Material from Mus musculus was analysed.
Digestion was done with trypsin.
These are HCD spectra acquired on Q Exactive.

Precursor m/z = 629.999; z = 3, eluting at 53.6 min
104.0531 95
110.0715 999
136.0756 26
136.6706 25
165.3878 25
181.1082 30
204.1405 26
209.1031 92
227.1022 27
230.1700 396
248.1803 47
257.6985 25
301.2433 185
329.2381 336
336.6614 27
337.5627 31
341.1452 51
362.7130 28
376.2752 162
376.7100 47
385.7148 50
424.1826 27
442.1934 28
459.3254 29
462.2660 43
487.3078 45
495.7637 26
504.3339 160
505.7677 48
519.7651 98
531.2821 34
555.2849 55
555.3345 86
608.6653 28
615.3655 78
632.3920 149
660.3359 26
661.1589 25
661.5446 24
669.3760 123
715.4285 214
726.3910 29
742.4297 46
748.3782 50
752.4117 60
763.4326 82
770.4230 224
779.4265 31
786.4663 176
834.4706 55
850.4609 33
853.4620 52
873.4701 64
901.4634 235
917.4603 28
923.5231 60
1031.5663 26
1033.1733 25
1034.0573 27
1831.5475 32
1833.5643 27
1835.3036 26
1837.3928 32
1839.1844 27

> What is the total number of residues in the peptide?
12 residues long.

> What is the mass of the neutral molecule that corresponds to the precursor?
Take the m/z, subtract 1.00728, multiply what remains by 3, and you get 1886.975 Da.

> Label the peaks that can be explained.
376.2752 is y1, 504.3339 is y2, 632.3920 is y3, 779.4265 is y4, 850.4609 is y5, 329.2381 is b1, 555.3345 is b3, 669.3760 is b4, 770.4230 is b5, 901.4634 is b6, 519.7651 is b7 2+, 555.2849 is b8 2+, 487.3078 is y2-NH3, 615.3655 is y3-NH3, 715.4285 is y4-CH4SO, 786.4663 is y5-CH4SO, 923.5231 is y6-CH4SO, 752.4117 is b5-H2O, 301.2433 is a1, 742.4297 is a5, 873.4701 is a6, 608.6653 is prec-CH4SO 3+, 181.1082 is HA-CO internal, 209.1031 is HA internal, 227.1022 is PE internal, 341.1452 is PEN internal, 442.1934 is PENT internal, 104.0531 is M immonium, 110.0715 is H immonium, 230.1700 is whole tag

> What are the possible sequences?
[TMT6plex]-VPENTMHAM[Oxidation]QQK[TMT6plex] (0.98)

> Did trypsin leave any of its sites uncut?
None present.

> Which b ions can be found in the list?
b1, b3, b4, b5, b6, b7 and b8.